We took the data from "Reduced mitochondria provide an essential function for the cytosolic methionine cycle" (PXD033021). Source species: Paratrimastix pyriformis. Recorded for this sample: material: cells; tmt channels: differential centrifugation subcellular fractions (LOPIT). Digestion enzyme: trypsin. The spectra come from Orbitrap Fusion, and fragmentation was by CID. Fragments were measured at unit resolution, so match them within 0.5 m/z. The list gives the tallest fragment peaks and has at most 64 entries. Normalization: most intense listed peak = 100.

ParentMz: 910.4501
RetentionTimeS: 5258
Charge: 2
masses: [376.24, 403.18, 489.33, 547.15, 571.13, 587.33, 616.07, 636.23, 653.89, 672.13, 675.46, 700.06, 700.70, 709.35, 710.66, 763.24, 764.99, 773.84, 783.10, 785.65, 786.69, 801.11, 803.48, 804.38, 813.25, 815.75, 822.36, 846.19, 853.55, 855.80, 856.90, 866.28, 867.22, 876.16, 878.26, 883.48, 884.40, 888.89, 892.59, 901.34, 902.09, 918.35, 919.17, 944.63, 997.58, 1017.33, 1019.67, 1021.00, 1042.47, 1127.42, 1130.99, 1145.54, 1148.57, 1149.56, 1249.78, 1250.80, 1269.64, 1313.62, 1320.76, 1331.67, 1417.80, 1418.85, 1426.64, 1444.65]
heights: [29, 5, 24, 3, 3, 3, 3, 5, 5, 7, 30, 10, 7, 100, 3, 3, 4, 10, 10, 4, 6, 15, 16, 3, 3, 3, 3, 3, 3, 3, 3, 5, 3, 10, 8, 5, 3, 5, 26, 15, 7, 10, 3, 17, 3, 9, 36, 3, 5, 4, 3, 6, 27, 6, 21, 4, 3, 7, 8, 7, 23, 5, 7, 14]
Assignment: TGDEPATETDQWLK(+229.16)
Match probability: 0.99
Modifications: a TMT 6/10/11-plex tag on K14
Monoisotopic mass: 1818.8839 Da
Precursor mass error: +1.0 ppm
Matched intensity: 70%
Protein match: Translocon-associated protein TRAP alpha subunit (PAPYR_4285, A0ABQ8UK14)
Taxon: Paratrimastix pyriformis
Precursor neutral mass: 1818.886 Da
Stretches of unproven order: T1-D3
Peaks accounted for: 376.24 (y1) | 403.18 (b4) | 489.33 (y2) | 571.13 (b6) | 672.13 (b7) | 675.46 (y3) | 709.35 (y10^2+) | 773.84 (y11^2+) | 783.10 (b8-H2O) | 801.11 (b8) | 803.48 (y4) | 804.38 (y4 isotope) | 918.35 (y5) | 919.17 (y5 isotope) | 1017.33 (b10) | 1019.67 (y6) | 1127.42 (b11-H2O) | 1145.54 (b11) | 1148.57 (y7) | 1149.56 (y7 isotope) | 1249.78 (y8) | 1250.80 (y8 isotope) | 1313.62 (b12-H2O) | 1320.76 (y9) | 1331.67 (b12) | 1417.80 (y10) | 1418.85 (y10 isotope) | 1426.64 (b13-H2O) | 1444.65 (b13)